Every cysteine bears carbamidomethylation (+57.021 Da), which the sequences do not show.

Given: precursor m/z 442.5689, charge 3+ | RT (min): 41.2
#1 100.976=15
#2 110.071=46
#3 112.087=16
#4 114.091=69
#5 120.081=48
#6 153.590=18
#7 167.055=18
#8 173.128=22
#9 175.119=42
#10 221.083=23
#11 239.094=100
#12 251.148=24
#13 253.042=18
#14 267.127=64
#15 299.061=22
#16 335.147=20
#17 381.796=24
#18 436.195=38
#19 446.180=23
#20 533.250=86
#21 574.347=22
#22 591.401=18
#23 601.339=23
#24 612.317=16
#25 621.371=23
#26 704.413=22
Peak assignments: 533.25 -> y4+ | 267.13 -> y4++ | 110.07 -> immonium H | 175.12 -> y1+ | 436.20 -> y3+ | 621.37 -> b6+ | 704.41 -> b7-H2O+ | 335.15 -> y2+ | 112.09 -> immonium R-NH3
Potential peptides:
1. GLLHSLTAPTCR (confidence 90%)
Mods: only the fixed ones | Formula: C56H96N18O17S | Theoretical neutral mass: 1324.6922 Da | Matched intensity: 41% | Bonds covered: 5 of 11 | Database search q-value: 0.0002 | Organism: Nitrospira moscoviensis

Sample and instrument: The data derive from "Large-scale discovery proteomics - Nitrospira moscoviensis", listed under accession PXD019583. Sample species: Nitrospira moscoviensis. Recorded for this sample: run type: fraction series; strain: M-1; genome: NZ_CP011801.1; material: cells; medium: NOB mineral salts medium with nitrite; setting: membrane bioreactor, steady state; extract: soluble protein fraction, high pH reversed-phase fractionated; fraction: high pH fraction 7. The digesting enzyme was trypsin. Instrument = Q Exactive.